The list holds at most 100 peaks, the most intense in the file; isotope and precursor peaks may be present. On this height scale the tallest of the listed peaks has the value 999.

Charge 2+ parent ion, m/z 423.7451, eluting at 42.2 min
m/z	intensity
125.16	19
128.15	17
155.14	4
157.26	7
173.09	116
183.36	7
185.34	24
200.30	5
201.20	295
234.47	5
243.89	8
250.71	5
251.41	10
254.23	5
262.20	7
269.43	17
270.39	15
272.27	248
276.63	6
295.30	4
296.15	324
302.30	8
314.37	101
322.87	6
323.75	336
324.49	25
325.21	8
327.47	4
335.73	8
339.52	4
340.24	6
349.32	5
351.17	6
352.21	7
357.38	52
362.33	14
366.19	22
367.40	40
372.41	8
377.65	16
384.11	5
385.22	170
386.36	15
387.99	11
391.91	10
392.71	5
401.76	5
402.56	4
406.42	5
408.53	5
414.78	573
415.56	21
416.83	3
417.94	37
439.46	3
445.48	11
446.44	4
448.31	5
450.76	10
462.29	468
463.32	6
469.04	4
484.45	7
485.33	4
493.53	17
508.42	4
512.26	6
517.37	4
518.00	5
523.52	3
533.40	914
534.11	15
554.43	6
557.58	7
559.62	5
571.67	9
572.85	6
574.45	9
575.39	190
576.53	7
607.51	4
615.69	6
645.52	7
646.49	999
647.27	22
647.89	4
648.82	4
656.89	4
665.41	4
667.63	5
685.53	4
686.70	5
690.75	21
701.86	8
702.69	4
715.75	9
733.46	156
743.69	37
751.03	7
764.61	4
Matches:
1. LSIAW(+3.99)PR (confidence 90%)
Modified residues: oxidation to kynurenine on W5
Molecular formula: C39H63N11O10
Calculated monoisotopic mass: 845.4759 Da
Precursor error: -0.3 ppm
Share of listed intensity explained: 81%
Bonds covered: 5 of 6
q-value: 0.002
Order taken from the database: P6-R7
What each peak is: 646.49 -> y5 | 533.40 -> y4 | 414.78 -> precursor-H2O^2+ | 462.29 -> y3 | 323.75 -> y5^2+ | 201.20 -> b2 | 272.27 -> y2 | 575.39 -> b5 | 385.22 -> b4 | 733.46 -> y6 | 173.09 -> a2 | 314.37 -> b3 | 357.38 -> a4 | 386.36 -> b4 iso1 | 576.53 -> b5 iso1 | 463.32 -> y3 iso1

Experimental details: Sample source (organism): Arabidopsis thaliana. Plasma membrane fractions; GFP-trap co-immunoprecipitation; FASP tryptic digestion; nanoLC on a 50 cm C18 PepMap column with a 135 min gradient; Orbitrap Elite positive mode, top-3 CID/HCD data-dependent MS2. Recorded for this sample: material: plasma membrane fraction, GFP-trap co-immunoprecipitate. Proteins were digested with trypsin. The measurements used LTQ Orbitrap Elite as the mass spectrometer and CID for fragmentation. MS2 resolution: low (0.5 m/z tolerance).